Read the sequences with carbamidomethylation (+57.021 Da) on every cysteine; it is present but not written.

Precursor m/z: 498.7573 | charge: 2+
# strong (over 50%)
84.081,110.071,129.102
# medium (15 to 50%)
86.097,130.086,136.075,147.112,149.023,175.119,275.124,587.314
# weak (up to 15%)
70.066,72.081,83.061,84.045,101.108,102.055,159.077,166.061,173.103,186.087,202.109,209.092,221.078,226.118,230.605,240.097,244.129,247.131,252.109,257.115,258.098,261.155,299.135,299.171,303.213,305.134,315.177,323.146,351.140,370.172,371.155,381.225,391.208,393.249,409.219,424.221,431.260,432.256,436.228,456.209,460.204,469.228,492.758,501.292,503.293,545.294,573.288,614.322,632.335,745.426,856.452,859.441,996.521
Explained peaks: {"147.112": "y1", "261.155": "y2", "424.221": "y3", "859.441": "y7", "275.124": "b2", "460.204": "b4", "230.605": "b4++", "573.288": "b5", "129.102": "y1-H2O", "130.086": "y1-NH3", "244.129": "y2-NH3", "257.115": "b2-H2O", "371.155": "b3-H2O", "247.131": "a2", "545.294": "a5", "299.171": "NAI internal", "323.146": "HNA internal", "436.228": "HNAI internal", "84.081": "imm. K-NH3", "86.097": "imm. L/I", "101.108": "imm. K", "110.071": "imm. H", "136.075": "imm. Y"}
Proposed peptides:
1) HHNAIYNK (prob. 90%)
PTMs: none
Monoisotopic mass: 995.4937 Da
From protein: Hepatopoietin-A (A0A3Q0KP79)
Position in protein: 278-285
Taxon: Schistosoma mansoni
Precursor neutral mass: 995.500 Da

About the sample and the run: Source organism: Schistosoma mansoni. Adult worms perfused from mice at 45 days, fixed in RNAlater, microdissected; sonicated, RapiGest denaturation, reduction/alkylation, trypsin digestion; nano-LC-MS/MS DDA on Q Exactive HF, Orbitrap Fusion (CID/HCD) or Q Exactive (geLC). Conditions of this sample: material: male head; time: adult, 45 days after mouse infection; sex: male. Peptides were produced with trypsin as the protease.